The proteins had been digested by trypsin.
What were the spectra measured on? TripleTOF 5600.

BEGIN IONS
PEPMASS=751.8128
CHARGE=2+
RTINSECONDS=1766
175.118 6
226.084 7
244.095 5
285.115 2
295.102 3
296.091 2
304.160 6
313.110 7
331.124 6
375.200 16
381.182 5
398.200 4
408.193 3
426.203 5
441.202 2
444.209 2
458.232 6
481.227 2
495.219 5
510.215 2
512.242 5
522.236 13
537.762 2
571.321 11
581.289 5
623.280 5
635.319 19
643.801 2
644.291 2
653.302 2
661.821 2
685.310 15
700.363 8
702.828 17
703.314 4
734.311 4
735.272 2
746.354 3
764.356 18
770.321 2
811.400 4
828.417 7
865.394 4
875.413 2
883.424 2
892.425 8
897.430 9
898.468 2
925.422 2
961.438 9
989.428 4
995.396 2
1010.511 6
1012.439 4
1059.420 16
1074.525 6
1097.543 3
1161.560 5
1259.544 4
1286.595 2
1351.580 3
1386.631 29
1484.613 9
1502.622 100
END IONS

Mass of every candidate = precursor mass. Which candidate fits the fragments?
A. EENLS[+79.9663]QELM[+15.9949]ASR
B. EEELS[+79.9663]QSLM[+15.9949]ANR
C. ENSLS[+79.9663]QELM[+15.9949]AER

ENSLS[+79.9663]QELM[+15.9949]AER, listed as C. b and y ion matches: 1 for A, 1 for B and 12 for C.

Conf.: high, 99%
Identified fragments:
y1 175.118
b2-H2O 226.084
b2 244.095
y2 304.160
b3-H2O 313.110
b3 331.124
y3 375.200
b4-H2O 426.203
b4 444.209
y8-H3PO4²⁺ 481.227
y4 522.236
y9-H3PO4²⁺ 537.762
y5-CH4SO 571.321
y10-H3PO4²⁺ 581.289
y5 635.319
y6-CH4SO 700.363
parent-H3PO4²⁺ 702.828
y6-H2O 746.354
y6 764.356
b7-H3PO4 770.321
y7-CH4SO 828.417
b8-H3PO4 883.424
y7 892.425
y8-H3PO4 961.438
y8 1059.420
y9-H3PO4 1074.525
y10-H3PO4 1161.560
y10 1259.544
parent 1502.622